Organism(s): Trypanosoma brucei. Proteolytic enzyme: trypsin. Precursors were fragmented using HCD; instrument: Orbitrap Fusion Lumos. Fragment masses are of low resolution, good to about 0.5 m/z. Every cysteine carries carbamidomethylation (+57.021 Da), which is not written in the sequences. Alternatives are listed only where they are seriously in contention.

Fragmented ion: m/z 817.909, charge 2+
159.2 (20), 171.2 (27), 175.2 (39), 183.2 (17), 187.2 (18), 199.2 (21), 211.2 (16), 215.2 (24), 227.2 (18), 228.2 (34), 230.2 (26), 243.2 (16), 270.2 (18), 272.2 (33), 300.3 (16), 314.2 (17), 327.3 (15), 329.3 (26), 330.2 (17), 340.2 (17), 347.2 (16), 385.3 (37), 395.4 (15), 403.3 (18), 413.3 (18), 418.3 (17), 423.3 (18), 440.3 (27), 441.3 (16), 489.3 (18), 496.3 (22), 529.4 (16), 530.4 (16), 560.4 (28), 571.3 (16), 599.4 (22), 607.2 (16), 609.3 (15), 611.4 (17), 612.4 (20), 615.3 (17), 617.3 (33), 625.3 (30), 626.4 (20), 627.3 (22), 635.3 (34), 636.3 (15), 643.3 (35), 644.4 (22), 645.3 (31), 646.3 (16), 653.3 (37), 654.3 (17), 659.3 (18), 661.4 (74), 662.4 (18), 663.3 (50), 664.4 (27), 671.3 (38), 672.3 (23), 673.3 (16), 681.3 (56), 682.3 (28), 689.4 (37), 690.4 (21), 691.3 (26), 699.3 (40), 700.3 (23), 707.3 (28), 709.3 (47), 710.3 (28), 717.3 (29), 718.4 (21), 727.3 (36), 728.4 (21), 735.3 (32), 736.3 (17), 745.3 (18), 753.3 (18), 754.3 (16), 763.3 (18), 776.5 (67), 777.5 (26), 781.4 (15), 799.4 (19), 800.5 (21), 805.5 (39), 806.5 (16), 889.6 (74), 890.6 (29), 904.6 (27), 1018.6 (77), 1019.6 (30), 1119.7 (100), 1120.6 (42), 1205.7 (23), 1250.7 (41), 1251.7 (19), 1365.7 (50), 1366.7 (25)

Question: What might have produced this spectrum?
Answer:
* LGVDMTELDTAAAATR [99%]

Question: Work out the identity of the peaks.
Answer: 175.2 y1+ +R | 347.2 y3+ +AT | 418.3 y4+ +A | 489.3 y5+ +A | 560.4 y6+ +A | 661.4 y7+ +T | 776.5 y8+ +D | 889.6 y9+ +L | 1018.6 y10+ +E | 1119.7 y11+ +T | 1250.7 y12+ +M | 1365.7 y13+ +D | 171.2 b2+ +LG | 270.2 b3+ +V | 385.3 b4+ +D | 617.3 b6+ +MT | 329.3 y3-H2O+ | 599.4 b6-H2O+ | 662.4 y7+ iso1 | 777.5 y8+ iso1 | 890.6 y9+ iso1 | 1019.6 y10+ iso1 | 1120.6 y11+ iso1 | 1251.7 y12+ iso1 | 1366.7 y13+ iso1

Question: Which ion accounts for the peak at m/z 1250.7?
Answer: The identity of the m/z 1250.7 peak is y12+: the last 12 residues (MTELDTAAAATR), charge 1+.

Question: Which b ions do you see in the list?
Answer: b2, b3, b4 and b6.